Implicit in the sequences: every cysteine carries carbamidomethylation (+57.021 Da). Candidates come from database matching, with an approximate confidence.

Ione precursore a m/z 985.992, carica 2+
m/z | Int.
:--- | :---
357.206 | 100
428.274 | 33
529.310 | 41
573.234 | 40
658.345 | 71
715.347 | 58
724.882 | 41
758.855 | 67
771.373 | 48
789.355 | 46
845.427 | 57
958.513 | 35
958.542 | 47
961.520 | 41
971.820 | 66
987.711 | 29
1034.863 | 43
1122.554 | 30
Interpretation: ALTAVSDMSHIGCVPSVAR
Estimated confidence: fairly confident
Close rivals: -
Calculated monoisotopic mass: 1969.9714 Da
Explained intensity: 39%
Backbone bonds with an ion: 5 of 18
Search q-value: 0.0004
Protein's organism: Brucella abortus
Precursor neutral mass: 1969.969 Da
Order not fixed by the main ion series: A1-A4, V5-D7, M8-H10, G12-V14, P15-R19
Fragment matches: 357.21 b(4); 658.35 b(7); 845.43 y(8); 771.37 b(8)-H2O; 529.31 y(5); 958.51 y(9)

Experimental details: The sample was obtained from Brucella abortus. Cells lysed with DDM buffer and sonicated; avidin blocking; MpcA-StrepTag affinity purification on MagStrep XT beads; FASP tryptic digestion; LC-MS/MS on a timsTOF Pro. Sample conditions: material: cell lysate; extract: Strep-tag affinity pull-down of MpcA (MagStrep XT beads). Protease used: trypsin. Measurements were performed with timsTOF Pro as the instrument.